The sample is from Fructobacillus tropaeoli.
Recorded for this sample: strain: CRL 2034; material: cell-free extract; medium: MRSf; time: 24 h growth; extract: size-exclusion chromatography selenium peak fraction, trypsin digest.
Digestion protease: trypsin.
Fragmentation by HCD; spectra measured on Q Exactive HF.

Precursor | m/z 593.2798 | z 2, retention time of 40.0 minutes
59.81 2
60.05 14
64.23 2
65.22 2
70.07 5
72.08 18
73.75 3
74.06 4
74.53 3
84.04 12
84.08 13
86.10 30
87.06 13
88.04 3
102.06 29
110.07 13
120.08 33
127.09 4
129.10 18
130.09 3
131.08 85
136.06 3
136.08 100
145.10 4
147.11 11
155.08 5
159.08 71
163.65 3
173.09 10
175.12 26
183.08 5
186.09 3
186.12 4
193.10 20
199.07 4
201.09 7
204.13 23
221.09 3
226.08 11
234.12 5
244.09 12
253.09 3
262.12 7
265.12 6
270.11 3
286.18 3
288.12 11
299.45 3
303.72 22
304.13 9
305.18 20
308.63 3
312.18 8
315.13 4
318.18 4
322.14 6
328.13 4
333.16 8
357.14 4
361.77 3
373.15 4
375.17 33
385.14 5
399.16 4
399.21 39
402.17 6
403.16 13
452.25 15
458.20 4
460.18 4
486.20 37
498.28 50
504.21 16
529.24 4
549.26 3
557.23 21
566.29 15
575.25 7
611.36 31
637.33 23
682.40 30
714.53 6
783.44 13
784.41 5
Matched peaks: a2+ at 131.08, b2+ at 159.08, F immonium at 120.08, E immonium at 102.06, y6+ at 637.33, y2+ at 204.13, y3+ at 305.18, y1-H2O+ at 129.10, y5+ at 566.29, y4+ at 452.25, a1+ at 60.05, K-NH3 immonium at 84.08, N immonium at 87.06, E-H2O immonium at 84.04, b3+ at 288.12, y1+ at 147.11, internal NFA at 333.16, b4-NH3+ at 385.14, internal AEN at 315.13, T immonium at 74.06, y2-H2O+ at 186.12, b3-H2O+ at 270.11, y1-NH3+ at 130.09, y5-NH3+ at 549.26
Potential peptides:
1. SAENFANFTGK (very high)
PTMs: none; Molecular formula: C52H76N14O18; Calculated monoisotopic mass: 1184.5462 Da; Precursor mass error: -1.0 ppm; Share of listed intensity explained: 38%; Bonds covered: 8 of 10; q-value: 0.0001; Organism: Fructobacillus tropaeoli; Neutral mass: 1184.545 Da